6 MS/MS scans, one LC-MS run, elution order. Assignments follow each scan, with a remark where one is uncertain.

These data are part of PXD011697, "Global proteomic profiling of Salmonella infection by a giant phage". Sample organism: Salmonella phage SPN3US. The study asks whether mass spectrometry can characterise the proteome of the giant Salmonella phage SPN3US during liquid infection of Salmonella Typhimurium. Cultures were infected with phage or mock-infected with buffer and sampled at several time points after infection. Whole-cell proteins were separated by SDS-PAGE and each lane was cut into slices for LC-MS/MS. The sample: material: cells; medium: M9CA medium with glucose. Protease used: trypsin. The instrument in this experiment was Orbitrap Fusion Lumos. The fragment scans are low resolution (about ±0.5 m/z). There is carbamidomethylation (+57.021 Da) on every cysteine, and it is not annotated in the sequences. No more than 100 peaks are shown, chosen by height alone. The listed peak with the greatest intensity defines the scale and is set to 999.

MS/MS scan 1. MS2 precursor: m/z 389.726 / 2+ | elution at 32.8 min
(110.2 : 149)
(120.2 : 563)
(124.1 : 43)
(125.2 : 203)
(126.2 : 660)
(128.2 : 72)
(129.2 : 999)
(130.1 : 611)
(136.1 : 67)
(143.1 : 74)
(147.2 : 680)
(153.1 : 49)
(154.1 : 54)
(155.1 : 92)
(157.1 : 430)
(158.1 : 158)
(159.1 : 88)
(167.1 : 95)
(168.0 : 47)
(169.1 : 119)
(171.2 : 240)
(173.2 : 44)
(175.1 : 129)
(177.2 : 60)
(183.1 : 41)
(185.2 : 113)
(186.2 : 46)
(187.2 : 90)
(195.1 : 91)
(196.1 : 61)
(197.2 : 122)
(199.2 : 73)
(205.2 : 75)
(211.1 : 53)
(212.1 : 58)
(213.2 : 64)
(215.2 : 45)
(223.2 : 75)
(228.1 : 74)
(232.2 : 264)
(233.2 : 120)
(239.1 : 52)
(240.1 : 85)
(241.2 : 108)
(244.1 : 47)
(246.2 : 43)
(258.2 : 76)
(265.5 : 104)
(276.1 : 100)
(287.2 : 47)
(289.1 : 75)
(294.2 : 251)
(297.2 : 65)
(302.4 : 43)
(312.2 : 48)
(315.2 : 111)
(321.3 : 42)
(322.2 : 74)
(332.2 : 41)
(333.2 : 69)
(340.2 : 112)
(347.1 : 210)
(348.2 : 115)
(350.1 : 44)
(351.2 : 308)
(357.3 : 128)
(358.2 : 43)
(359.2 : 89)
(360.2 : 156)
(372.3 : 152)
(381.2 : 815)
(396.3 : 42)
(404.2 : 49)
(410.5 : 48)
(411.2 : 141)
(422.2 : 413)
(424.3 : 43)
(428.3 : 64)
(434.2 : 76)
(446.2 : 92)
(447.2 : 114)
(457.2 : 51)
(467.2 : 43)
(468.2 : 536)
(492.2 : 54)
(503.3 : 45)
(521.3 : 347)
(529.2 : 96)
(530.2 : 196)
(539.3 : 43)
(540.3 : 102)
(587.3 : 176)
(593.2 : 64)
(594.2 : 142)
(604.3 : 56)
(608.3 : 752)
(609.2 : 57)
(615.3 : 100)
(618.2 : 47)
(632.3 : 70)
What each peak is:
120.2	Imm-F
129.2	y1-H2O
143.1	a1
147.2	y1
171.2	b1
240.1	b2-H2O
241.2	b2-NH3
258.2	b2
294.2	y2
333.2	y3-H2O
340.2	b3-NH3
351.2	y3
357.3	b3
358.2	b3 iso1
422.2	y4
428.3	b4
521.3	y5
608.3	y6
609.2	y6 iso1
Interpretation: [Acetyl]-KSVAGFK, very likely

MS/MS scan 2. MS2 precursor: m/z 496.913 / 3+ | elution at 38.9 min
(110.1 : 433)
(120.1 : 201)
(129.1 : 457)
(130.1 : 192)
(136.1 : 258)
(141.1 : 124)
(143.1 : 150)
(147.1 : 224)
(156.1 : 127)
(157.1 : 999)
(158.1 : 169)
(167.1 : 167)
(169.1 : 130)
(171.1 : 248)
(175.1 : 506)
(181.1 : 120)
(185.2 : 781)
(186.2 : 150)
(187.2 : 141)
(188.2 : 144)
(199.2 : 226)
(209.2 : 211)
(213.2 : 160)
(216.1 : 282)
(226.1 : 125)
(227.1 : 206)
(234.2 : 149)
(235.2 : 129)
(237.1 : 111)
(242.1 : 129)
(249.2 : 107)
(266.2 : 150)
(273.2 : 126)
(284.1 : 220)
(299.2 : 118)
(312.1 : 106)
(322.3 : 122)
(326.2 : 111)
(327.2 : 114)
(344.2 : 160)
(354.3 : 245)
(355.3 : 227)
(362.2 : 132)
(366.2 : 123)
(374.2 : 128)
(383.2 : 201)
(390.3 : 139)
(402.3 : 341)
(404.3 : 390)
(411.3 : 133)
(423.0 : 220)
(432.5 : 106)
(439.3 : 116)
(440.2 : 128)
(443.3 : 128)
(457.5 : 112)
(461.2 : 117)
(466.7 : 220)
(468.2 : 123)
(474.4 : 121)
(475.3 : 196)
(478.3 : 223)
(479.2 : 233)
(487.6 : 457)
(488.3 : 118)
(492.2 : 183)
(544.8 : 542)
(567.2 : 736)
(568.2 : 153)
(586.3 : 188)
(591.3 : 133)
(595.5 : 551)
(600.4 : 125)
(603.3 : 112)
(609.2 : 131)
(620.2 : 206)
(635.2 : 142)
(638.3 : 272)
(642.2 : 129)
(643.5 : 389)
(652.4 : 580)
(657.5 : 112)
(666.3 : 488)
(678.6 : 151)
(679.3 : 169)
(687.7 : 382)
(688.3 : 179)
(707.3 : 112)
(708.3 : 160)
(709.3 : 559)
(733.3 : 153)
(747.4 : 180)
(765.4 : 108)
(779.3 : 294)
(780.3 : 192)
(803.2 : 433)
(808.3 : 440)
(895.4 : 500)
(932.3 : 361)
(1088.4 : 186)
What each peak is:
110.1	Imm-H
136.1	Imm-Y
157.1	a2 or y1-H2O
167.1	b2-H2O
175.1	y1
185.2	b2
299.2	b3
402.3	y7²⁺
404.3	y4
440.2	b5-NH3
461.2	b9²⁺
466.7	y8²⁺
544.8	y10²⁺
567.2	y5
568.2	y5 iso1
595.5	y11²⁺
652.4	y12²⁺
657.5	b13²⁺
666.3	y6
687.7	y13²⁺
803.2	y7
932.3	y8
1088.4	y10
Interpretation: LANTGVEHVYGGDR isolated at M+1, near certain

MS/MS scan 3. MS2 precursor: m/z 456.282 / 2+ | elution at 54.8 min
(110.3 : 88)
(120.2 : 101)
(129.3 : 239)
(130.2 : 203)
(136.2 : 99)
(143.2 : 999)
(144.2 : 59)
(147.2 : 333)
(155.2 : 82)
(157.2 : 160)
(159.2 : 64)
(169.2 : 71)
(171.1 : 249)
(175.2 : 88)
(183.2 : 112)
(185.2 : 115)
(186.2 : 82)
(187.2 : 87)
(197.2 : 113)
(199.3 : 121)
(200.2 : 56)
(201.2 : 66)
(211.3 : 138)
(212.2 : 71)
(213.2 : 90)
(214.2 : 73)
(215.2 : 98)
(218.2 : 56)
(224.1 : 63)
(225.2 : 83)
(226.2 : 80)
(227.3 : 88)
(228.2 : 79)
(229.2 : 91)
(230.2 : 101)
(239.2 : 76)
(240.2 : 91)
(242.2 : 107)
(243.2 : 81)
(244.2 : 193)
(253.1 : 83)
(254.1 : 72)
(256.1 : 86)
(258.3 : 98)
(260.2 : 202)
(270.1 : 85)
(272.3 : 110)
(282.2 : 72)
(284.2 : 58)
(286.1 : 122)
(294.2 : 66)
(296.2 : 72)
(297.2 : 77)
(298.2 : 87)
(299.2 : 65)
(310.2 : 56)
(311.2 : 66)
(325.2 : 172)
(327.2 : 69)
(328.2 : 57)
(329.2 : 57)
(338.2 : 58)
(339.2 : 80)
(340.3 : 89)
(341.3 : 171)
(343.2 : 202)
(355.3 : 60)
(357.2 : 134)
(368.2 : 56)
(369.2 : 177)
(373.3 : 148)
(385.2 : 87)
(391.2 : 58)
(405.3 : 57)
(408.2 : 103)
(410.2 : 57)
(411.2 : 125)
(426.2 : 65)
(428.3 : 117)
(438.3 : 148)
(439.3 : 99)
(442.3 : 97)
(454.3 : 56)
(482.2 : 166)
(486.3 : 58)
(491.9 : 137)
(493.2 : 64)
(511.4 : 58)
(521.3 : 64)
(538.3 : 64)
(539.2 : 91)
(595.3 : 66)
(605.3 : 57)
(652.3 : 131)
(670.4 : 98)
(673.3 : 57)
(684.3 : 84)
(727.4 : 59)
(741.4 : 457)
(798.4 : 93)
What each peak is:
143.2	a2
147.2	y1
171.1	b2
224.1	b3-H2O
242.2	b3
260.2	y2
339.2	b4
355.3	y3-H2O
373.3	y3
408.2	b5-H2O
426.2	b5
486.3	y4
521.3	b6-H2O
539.2	b6
652.3	b7
670.4	y6
741.4	y7
Interpretation: GIAN[Ammonia-loss]SILIK, likely

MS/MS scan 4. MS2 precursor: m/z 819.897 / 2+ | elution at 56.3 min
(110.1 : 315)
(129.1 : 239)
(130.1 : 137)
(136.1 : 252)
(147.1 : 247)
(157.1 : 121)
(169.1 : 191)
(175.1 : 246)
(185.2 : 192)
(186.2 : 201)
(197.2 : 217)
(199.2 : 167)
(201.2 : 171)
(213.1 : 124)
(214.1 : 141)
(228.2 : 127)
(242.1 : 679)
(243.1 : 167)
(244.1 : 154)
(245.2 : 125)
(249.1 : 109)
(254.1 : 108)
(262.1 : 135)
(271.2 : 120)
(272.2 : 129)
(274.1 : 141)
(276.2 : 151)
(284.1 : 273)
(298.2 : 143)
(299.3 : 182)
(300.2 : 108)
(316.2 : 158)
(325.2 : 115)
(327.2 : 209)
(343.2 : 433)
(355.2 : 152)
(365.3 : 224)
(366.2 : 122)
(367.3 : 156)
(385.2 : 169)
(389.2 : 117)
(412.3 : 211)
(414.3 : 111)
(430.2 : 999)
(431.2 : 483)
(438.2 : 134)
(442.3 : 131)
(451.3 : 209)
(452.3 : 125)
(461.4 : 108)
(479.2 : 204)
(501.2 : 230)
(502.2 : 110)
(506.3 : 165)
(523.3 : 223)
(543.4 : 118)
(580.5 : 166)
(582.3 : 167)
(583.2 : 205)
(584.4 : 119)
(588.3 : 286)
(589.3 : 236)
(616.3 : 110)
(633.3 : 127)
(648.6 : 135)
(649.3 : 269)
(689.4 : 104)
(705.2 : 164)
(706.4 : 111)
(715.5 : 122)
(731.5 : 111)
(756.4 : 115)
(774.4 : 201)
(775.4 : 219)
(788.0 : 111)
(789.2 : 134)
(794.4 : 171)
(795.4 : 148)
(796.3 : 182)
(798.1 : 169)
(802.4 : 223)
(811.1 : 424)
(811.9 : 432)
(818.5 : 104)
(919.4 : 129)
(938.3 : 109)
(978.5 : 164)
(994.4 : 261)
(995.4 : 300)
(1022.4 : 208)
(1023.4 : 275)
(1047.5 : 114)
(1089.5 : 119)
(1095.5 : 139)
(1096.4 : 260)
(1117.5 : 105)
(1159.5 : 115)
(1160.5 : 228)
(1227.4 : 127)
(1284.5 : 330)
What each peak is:
129.1	b2
136.1	Imm-Y
147.1	y1
214.1	a3
242.1	b3
262.1	y2
316.2	y3-NH3
327.2	a4
355.2	b4
412.3	b5
430.2	y4
501.2	y5
543.4	b6
588.3	y6
616.3	a7
756.4	y8-H2O
774.4	y8
919.4	y9-H2O
994.4	y10
1095.5	y11
Interpretation: GAIIGMTGYGESAPADK isolated at M+1, near certain

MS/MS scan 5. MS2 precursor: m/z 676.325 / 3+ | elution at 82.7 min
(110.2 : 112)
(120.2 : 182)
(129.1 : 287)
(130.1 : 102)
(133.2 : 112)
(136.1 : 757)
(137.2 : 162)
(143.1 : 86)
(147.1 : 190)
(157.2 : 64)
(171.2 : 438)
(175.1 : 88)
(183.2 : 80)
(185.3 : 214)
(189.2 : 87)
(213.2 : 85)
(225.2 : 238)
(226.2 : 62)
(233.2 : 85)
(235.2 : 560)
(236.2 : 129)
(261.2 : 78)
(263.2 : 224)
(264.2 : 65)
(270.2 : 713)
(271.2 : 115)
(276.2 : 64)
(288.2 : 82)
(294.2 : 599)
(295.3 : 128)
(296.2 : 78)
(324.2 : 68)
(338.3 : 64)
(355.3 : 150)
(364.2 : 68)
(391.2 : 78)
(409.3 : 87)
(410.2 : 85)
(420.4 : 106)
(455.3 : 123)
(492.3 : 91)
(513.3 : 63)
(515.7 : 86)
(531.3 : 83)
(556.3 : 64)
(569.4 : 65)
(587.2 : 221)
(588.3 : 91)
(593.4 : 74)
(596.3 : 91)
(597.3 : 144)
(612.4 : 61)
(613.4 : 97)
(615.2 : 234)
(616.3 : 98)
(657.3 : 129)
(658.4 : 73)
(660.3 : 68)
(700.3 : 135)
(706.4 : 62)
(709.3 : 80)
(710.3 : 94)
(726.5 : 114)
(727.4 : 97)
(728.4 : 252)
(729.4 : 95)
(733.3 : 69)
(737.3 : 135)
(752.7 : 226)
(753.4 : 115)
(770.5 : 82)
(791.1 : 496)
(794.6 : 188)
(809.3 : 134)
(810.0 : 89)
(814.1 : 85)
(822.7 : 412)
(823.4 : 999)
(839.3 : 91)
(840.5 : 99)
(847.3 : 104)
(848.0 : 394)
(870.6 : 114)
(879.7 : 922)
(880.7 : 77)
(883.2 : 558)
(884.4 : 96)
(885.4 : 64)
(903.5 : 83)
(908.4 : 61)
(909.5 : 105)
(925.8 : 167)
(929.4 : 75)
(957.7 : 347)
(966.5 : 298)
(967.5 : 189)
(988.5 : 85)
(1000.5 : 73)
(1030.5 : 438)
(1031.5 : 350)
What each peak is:
110.2	Imm-H
120.2	Imm-F
129.1	y1-H2O
136.1	Imm-Y
143.1	a2
147.1	y1
171.2	b2
270.2	b3
276.2	y2-H2O
294.2	y2
355.3	a4
391.2	y3-H2O
409.3	y3
515.7	y8²⁺
556.3	y4
657.3	y5
658.4	y5 iso1
770.5	y6
794.6	y12²⁺
810.0	b14²⁺
822.7	y13²⁺
879.7	y14²⁺
929.4	y15²⁺
957.7	y16²⁺
1030.5	y8
1031.5	y8 iso1
Interpretation: LGVLGDW[Dioxidation]SHPYLTM[Oxidation]DFK, likely

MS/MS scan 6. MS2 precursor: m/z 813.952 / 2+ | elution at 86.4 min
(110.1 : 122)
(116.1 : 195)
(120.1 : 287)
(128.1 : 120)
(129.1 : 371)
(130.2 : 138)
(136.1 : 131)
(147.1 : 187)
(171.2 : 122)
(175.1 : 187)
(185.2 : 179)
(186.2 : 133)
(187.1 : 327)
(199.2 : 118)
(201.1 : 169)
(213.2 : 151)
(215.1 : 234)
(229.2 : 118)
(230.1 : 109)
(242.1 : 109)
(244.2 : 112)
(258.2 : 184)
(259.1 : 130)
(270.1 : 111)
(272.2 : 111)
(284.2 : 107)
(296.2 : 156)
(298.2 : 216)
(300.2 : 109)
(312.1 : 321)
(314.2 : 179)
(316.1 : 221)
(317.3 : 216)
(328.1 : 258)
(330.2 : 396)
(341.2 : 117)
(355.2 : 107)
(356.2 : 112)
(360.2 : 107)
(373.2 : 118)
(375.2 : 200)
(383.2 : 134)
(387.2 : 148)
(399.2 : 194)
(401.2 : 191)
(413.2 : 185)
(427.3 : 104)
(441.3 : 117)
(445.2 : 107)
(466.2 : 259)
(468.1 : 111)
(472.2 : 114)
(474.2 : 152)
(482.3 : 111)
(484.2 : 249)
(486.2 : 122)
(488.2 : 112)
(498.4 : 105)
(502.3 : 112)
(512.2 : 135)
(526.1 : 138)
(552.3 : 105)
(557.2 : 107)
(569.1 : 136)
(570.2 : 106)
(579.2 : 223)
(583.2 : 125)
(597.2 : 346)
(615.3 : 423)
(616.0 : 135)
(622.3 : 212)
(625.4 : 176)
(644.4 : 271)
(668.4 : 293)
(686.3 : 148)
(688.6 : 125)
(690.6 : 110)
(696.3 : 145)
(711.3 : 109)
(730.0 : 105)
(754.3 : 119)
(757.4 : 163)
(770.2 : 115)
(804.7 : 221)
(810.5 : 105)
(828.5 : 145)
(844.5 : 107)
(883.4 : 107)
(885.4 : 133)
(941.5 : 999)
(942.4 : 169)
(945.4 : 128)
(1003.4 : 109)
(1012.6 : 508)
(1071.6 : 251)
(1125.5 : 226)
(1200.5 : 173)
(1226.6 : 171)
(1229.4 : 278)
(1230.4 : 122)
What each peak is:
187.1	b2
242.1	y2-H2O
300.2	y3-NH3
312.1	b3-H2O
330.2	b3
373.2	a4
383.2	b4-H2O
401.2	b4
474.2	a5
484.2	b5-H2O
502.3	b5
597.2	b6-H2O
615.3	b6
644.4	y6
668.4	b7-H2O
686.3	b7
757.4	y7
844.5	y8
941.5	y9
942.4	y9 iso1
1012.6	y10
1125.5	y11
1226.6	y12
Interpretation: EGE[Methyl]ATLAPSLDLVGKI, toss-up / E[Methyl]GEATLAPSLDLVGKI, toss-up
The site of the modification is ambiguous.